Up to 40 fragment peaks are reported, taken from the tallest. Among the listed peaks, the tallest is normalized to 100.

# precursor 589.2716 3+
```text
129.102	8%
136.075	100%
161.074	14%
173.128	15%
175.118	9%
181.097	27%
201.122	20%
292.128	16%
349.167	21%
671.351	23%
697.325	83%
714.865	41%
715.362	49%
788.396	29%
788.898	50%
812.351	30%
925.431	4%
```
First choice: YQSLSDFLDPNDHSK
Confidence: strong
Calculated monoisotopic mass: 1764.7955 Da
Bond coverage: 4 of 14
Source protein: tRNA U34 carboxymethyltransferase (cmoB, Q88MX8)
Residues: 287-301
Protein's organism: Pseudomonas putida
Peak assignments: y1-H2O 129.102 | immonium Y 136.075 | int SL-CO 173.128 | int SL 201.122 | b2 292.128 | y6++ 349.167 | y6 697.325 | y7 812.351 | y8 925.431

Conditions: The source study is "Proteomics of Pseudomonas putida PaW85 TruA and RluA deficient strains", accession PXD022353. Sample species: Pseudomonas putida KT2440. Digestion was done with trypsin. Acquired on LTQ Orbitrap XL.